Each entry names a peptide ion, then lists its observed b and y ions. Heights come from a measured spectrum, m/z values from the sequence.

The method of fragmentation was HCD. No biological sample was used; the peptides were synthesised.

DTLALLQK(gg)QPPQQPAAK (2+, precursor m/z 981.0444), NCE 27
mz=836.462, rel=100, label=y8 / mz=514.287, rel=23, label=b5 / mz=386.240, rel=22, label=y4 / mz=401.203, rel=21, label=b4 / mz=1125.626, rel=18, label=b9 / mz=1206.659, rel=15, label=y10 / mz=627.371, rel=13, label=b6 / mz=1334.718, rel=13, label=y11 /
mz=964.521, rel=12, label=y9 / mz=1447.802, rel=11, label=y12 / mz=739.410, rel=8, label=y7 / mz=997.568, rel=8, label=b8 / mz=330.166, rel=6, label=b3 / mz=755.430, rel=5, label=b7 / mz=724.399, rel=4, label=b12²⁺ / mz=816.465, rel=4, label=y14²⁺ /
mz=1575.849, rel=4, label=b13 / mz=667.862, rel=3, label=y11²⁺ / mz=780.946, rel=3, label=y13²⁺ / mz=1560.886, rel=3, label=y13 / mz=218.150, rel=2, label=y2 / mz=642.357, rel=2, label=y6 / mz=873.007, rel=2, label=y15²⁺ / mz=217.082, rel=1, label=b2 /
mz=1222.679, rel=1, label=b10 / mz=1631.923, rel=1, label=y14

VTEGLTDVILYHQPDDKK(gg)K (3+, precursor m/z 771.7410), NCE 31
mz=907.476, rel=100, label=y14²⁺ / mz=992.529, rel=100, label=y16²⁺ / mz=1057.050, rel=71, label=y17²⁺ / mz=201.123, rel=49, label=b2 / mz=844.452, rel=49, label=y6 / mz=856.952, rel=39, label=y13²⁺ / mz=799.438, rel=29, label=y12²⁺ / mz=1109.570, rel=26, label=y8 /
mz=1107.574, rel=24, label=y18²⁺ / mz=749.904, rel=21, label=y11²⁺ / mz=389.251, rel=18, label=y2 / mz=964.018, rel=16, label=y15²⁺ / mz=147.113, rel=15, label=y1 / mz=387.187, rel=15, label=b4 / mz=1272.633, rel=14, label=y9 / mz=517.346, rel=12, label=y3 /
mz=632.373, rel=8, label=y4 / mz=636.820, rel=8, label=y9²⁺ / mz=716.346, rel=7, label=b7 / mz=972.511, rel=7, label=y7

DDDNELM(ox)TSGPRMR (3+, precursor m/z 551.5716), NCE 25
mz=532.771, rel=100, label=y9²⁺ / mz=711.827, rel=83, label=y12²⁺ / mz=476.229, rel=60, label=y8²⁺ / mz=654.313, rel=47, label=y11²⁺ / mz=597.292, rel=46, label=y10²⁺ / mz=231.061, rel=31, label=b2 / mz=346.088, rel=15, label=b3 / mz=402.711, rel=14, label=y7²⁺ /
mz=589.174, rel=11, label=b5 / mz=460.131, rel=6, label=b4 / mz=769.340, rel=4, label=y13²⁺ / mz=308.671, rel=3, label=y5²⁺ / mz=352.187, rel=3, label=y6²⁺